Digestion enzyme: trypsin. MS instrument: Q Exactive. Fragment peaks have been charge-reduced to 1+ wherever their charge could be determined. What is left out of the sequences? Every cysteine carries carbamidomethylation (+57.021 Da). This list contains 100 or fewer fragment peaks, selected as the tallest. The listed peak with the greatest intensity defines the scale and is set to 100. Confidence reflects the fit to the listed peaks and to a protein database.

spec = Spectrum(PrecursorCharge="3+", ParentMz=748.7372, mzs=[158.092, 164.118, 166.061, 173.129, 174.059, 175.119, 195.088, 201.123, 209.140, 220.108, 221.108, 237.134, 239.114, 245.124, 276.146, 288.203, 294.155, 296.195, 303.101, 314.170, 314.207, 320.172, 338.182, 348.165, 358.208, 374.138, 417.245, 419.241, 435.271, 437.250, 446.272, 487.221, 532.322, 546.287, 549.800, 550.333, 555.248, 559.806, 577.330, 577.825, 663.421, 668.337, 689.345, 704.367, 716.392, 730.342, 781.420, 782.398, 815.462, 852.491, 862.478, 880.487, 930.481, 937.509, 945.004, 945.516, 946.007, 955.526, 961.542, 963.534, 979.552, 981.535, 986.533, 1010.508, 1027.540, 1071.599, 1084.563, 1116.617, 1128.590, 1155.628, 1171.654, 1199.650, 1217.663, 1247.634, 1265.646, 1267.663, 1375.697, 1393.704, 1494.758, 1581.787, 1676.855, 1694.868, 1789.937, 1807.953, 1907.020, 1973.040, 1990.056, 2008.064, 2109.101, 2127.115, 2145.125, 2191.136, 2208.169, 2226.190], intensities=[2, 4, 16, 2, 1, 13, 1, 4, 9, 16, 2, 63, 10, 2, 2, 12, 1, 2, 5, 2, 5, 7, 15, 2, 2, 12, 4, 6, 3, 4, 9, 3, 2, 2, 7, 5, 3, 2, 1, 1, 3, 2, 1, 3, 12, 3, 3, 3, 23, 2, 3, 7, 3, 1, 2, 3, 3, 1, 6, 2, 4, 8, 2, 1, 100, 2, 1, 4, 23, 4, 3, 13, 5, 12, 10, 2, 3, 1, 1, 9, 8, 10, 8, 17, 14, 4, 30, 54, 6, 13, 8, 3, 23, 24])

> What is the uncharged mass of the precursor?
Applying (m/z − 1.00728) × 3 yields 2243.190 Da.

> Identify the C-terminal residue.
Residue: arginine (R).

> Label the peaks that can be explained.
{"y9": 1027.540, "b2": 237.134, "y18": 2008.064, "y18-H2O": 1990.056, "y7": 815.462, "y10": 1128.590, "y16": 1807.953, "b3": 338.182, "y17": 1907.020, "y19-H2O": 2127.115, "b11-H2O": 1199.650, "y1": 175.119, "y6": 716.392, "y2": 288.203, "y11-H2O": 1247.634, "y11": 1265.646, "y15": 1694.868, "int HT": 239.114, "y14": 1581.787, "a2": 209.140, "y16-H2O": 1789.937, "y15-H2O": 1676.855, "y19": 2145.125, "b10-H2O 2+": 549.800, "b3-H2O": 320.172, "b9-H2O": 961.542, "b4-H2O": 419.241, "b5": 550.333, "b11": 1217.663, "int TVL": 314.207, "b4": 437.250, "y3": 417.245, "b10": 1116.617, "int TV": 201.123, "b9": 979.552, "b6": 663.421, "y14-H2O 2+": 782.398, "y12-H2O": 1375.697, "y8": 930.481, "b5-H2O": 532.322, "y4": 546.287, "y17-H2O 2+": 945.004, "int TV-CO": 173.129, "int TVL-H2O": 296.195, "y1-NH3": 158.092, "y13": 1494.758, "y9-NH3": 1010.508, "y12": 1393.704}

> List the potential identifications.
VHTVLISTQHTPDVGIEEIR
Probability correct: 0.99
Runners-up: none

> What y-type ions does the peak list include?
y1, y2, y3, y4, y6, y7, y8, y9, y10, y11, y12, y13, y14, y15, y16, y17, y18 and y19.

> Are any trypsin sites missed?
None present.

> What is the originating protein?
S-adenosylmethionine synthase (NEMVEDRAFT_v1g181936, A7RTZ9), residues 234 to 253.